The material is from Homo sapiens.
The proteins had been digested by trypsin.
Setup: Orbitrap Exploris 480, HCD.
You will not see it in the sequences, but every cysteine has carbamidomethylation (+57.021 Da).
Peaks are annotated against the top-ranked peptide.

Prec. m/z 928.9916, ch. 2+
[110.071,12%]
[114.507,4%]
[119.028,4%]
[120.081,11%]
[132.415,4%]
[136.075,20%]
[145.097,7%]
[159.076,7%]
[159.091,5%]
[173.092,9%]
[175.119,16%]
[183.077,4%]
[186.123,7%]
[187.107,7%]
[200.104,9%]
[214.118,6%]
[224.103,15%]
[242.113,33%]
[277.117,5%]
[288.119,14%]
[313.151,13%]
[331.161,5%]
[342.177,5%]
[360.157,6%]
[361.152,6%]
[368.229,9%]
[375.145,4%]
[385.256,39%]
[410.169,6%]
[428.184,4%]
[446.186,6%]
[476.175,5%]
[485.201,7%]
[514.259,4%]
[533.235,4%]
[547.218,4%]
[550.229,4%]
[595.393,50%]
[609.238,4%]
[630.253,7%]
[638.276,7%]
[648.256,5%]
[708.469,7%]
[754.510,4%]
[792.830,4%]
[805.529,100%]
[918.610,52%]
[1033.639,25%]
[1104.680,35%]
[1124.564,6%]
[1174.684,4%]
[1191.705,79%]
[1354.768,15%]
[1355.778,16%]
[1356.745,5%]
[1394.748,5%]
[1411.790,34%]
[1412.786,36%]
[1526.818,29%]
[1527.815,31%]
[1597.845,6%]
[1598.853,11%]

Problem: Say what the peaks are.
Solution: 175.119 y1 +R | 385.256 y3 +PI | 595.393 y5 +PL | 708.469 y6 +L | 805.529 y7 +P | 918.610 y8 +L | 1033.639 y9 +D | 1104.680 y10 +A | 1191.705 y11 +S | 1354.768 y12 +Y | 1411.790 y13 +G | 1526.818 y14 +D | 1597.845 y15 +A | 159.076 b2 +AS | 331.161 b4 +TA | 446.186 b5 +D | 368.229 y3-NH3 | 1174.684 y11-NH3 | 242.113 b3-H2O | 313.151 b4-H2O | 485.201 b6-H2O | 648.256 b7-H2O | 145.097 int(TA-CO) | 173.092 int(TA) | 288.119 int(TAD) | 136.075 immonium Y | 1355.778 y12 isotope | 1412.786 y13 isotope | 1527.815 y14 isotope | 1598.853 y15 isotope

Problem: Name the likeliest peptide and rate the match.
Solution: ASTADGYSADLPLPLPIR
Probability correct: 0.99

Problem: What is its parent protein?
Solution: Desmocollin-3 (DSC3, Q14574), residues 215 to 232.

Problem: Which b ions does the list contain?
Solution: b2, b4 and b5.

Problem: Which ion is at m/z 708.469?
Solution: m/z 708.469 = y6; the last 6 residues (LPLPIR), charge 1+.

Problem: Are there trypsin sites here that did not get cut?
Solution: No missed cleavages.